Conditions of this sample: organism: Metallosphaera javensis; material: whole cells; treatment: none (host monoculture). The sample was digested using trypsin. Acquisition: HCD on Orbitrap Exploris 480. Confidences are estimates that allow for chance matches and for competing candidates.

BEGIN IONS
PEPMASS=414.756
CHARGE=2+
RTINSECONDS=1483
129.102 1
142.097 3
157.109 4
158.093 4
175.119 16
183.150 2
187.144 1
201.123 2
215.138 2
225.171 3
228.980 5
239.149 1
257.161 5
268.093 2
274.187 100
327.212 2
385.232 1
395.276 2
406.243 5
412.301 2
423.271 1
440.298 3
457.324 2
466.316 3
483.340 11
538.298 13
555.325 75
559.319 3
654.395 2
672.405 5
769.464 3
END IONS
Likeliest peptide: RLGIDVR
Chance of being right: 99%
Mods: none; Theoretical neutral mass: 827.4977 Da; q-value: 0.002
What each peak is:
y1-18 157.109
y1-17 158.093
y1 175.119
y2-17 257.161
y2 274.187
b3 327.212
prec-17(2+) 406.243
a4 412.301
b4-17 423.271
b4 440.298
b5-17 538.298
b5 555.325
y5 559.319
b6 654.395
y6 672.405